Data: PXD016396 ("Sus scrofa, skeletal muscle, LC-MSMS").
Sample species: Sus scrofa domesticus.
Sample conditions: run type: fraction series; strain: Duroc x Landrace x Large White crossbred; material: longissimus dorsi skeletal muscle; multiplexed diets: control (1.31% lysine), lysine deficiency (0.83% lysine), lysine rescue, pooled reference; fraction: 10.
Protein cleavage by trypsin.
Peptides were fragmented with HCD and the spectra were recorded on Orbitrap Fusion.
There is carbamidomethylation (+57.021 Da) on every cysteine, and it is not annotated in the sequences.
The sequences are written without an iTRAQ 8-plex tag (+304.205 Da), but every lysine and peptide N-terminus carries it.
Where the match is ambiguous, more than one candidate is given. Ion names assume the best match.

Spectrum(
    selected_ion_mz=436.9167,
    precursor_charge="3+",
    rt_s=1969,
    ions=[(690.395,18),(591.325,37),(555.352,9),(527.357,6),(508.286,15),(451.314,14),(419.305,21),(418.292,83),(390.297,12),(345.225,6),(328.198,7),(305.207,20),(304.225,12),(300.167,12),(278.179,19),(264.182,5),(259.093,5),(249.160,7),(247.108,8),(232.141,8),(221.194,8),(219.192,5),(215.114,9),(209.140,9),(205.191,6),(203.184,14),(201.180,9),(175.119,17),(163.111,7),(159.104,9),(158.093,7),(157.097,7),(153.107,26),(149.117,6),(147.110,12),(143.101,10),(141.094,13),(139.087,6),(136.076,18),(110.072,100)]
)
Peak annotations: 175.119 -> y1, 232.141 -> y2, 345.225 -> y3, 508.286 -> y4, 418.292 -> b1, 555.352 -> b2, 278.179 -> b2 2+, 158.093 -> y1-NH3, 215.114 -> y2-NH3, 328.198 -> y3-NH3, 591.325 -> y5-CH4SO, 690.395 -> y6-CH4SO, 390.297 -> a1, 527.357 -> a2, 110.072 -> immonium H, 136.076 -> immonium Y
Leading candidate: LHVM[+15.9949]YIGR
Confidence in the match: 0.99
Formula: C52[13C]7H97N16[15N]O14S; Cleavages seen: 6 of 7; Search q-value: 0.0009; Observed mass: 1307.728 Da; Residues the ladder does not order: V3-M4